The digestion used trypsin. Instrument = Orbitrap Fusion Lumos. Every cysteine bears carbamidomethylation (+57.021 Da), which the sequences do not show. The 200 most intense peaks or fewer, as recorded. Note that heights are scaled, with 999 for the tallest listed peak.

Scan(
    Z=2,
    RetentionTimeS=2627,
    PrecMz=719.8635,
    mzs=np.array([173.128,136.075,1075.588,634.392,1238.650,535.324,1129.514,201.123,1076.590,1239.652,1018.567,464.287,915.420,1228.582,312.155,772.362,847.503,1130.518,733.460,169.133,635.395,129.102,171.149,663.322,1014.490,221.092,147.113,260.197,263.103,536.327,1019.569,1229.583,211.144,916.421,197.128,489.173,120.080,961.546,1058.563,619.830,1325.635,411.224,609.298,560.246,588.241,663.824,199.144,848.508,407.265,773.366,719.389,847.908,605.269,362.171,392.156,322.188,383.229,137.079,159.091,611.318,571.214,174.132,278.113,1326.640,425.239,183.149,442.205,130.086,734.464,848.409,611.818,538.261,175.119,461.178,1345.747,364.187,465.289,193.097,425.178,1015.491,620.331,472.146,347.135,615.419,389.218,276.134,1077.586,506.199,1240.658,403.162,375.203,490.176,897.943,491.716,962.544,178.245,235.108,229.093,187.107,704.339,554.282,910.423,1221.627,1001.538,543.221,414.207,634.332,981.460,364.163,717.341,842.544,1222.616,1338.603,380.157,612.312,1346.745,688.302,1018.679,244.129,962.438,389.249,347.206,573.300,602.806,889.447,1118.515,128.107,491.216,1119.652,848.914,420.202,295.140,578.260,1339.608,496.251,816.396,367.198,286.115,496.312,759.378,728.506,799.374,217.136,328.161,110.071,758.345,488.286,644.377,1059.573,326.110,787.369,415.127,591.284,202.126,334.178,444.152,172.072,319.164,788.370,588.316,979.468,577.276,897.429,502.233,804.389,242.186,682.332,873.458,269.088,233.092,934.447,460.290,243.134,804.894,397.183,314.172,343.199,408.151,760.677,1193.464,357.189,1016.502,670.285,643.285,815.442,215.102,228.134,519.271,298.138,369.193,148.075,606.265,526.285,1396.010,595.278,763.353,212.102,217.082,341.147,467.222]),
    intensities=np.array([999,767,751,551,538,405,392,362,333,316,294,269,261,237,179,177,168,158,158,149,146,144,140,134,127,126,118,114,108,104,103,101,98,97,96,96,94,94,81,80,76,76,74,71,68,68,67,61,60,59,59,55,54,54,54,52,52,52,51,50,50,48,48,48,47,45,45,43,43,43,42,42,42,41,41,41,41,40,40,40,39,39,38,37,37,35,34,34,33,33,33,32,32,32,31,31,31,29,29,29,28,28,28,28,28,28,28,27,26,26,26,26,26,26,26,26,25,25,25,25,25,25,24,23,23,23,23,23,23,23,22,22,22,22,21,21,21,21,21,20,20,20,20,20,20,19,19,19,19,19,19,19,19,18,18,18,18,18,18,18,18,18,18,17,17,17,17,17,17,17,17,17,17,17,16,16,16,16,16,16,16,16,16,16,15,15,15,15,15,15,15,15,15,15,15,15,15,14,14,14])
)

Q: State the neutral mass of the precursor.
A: Take the m/z, subtract 1.00728, multiply what remains by 2, and you get 1437.712 Da.

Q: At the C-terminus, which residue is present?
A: R, that is, arginine.

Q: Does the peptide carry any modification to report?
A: Yes. Modification entry: methylation on E6.

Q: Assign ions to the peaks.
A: 175.12 y1 +R, 322.19 y2 +F, 538.26 y4 +SE, 609.30 y5 +A, 772.36 y6 +Y, 915.42 y7 +E(me), 1014.49 y8 +V, 1129.51 y9 +D, 1228.58 y10 +V, 1325.64 y11 +P, 663.32 y11^2, 211.14 b2 +IP, 425.24 b4 +VD, 591.28 y5-H2O, 183.15 a2, 312.16 internal-PVD, 314.17 internal-VDV, 411.22 internal-PVDV, 554.28 internal-PVDVE(me), 717.34 internal-PVDVE(me)Y, 120.08 F immonium, 136.08 Y immonium, 137.08 Y immonium iso1, 663.82 y11^2 iso1, 773.37 y6 iso1, 916.42 y7 iso1, 1015.49 y8 iso1, 1016.50 y8 iso2, 1130.52 y9 iso1, 1229.58 y10 iso1, 1326.64 y11 iso1

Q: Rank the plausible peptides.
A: IPVDVE(me)YASEFR 0.90

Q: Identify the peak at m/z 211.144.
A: The ion b2 accounts for m/z 211.144: the first 2 residues (IP), charge 1+.

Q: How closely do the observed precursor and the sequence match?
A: The m/z calculates to 719.8643, so the error is -1.1 ppm.

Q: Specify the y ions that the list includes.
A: y1, y2, y4, y5, y6, y7, y8, y9, y10 and y11.